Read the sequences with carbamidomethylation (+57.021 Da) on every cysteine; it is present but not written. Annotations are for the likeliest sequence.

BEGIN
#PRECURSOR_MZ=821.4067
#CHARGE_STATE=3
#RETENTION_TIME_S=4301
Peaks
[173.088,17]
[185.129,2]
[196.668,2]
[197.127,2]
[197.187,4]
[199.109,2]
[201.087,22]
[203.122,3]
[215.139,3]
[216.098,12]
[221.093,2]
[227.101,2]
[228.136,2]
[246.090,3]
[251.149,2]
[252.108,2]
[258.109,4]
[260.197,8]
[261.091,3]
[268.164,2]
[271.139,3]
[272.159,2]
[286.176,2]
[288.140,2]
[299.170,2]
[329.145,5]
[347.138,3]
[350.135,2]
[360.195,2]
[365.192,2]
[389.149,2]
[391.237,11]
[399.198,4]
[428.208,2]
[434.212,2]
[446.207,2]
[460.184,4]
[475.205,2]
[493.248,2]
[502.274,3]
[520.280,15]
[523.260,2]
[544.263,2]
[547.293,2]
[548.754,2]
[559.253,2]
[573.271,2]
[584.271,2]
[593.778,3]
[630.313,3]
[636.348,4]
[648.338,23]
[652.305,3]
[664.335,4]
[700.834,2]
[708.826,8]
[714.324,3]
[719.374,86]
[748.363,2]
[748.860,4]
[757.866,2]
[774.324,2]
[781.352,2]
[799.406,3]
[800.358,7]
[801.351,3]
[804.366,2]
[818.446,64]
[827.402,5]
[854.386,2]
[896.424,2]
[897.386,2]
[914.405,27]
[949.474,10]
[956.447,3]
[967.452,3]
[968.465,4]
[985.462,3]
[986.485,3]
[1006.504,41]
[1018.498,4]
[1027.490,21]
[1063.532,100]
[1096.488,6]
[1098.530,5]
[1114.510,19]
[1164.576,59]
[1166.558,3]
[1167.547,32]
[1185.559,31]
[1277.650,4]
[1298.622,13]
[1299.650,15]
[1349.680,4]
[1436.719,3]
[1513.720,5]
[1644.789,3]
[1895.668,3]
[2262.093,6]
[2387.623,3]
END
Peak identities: 260.197: y2 +IK, 391.237: y3 +M, 520.280: y4 +E, 648.338: y5 +Q, 719.374: y6 +A, 360.195: y6^2+, 818.446: y7 +V, 949.474: y8 +M, 1006.504: y9 +G, 1063.532: y10 +G, 1164.576: y11 +T, 1277.650: y12 +L, 2262.093: y21, 201.087: b2 +AE, 800.358: b7, 914.405: b8 +N, 1027.490: b9 +I, 1114.510: b10 +S, 1185.559: b11 +A, 1298.622: b12 +L, 1513.720: b15 +TGG, 1644.789: b16 +M, 502.274: y4-H2O, 523.260: y10-H2O^2+, 897.386: b8-NH3, 1096.488: b10-H2O, 548.754: b10-H2O^2+, 1167.547: b11-H2O, 584.271: b11-H2O^2+, 748.363: b15-H2O^2+, 748.860: b15-NH3^2+, 185.129: int AL, 197.127: int LT-H2O, 215.139: int LT, 216.098: int TGG, 221.093: int YG, 228.136: int NI, 246.090: int GGM, 251.149: int LH, 252.108: int HN, 258.109: int QE, 261.091: int EM, 268.164: int ALT-H2O, 272.159: int ISA, 286.176: int ALT, 299.170: int VAQ, 329.145: int AQE, 347.138: int TGGM, 350.135: int EYG, 365.192: int LHN, 389.149: int QEM, 460.184: int AQEM
Call: AEYGELHNISALTGGMVAQEMIK
Reliability: 99%
Mods: none
Formula: C106H172N28O35S2
Monoisotopic mass: 2461.1981 Da
Precursor error: +0.1 ppm
Intensity explained: 81%
Cleavages seen: 16 of 22
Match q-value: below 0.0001
Protein's organism: Sordaria macrospora
Observed mass: 2461.198 Da

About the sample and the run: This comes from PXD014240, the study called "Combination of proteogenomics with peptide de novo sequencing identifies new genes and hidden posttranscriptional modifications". Sample from Sordaria macrospora. The sample: strain: R19027 (wild type); genotype: wild type; genome: PRJNA391581; material: mycelium; time: 7 days; medium: BMM liquid medium; method: trypsin digestion, pH 8. The protease used was trypsin.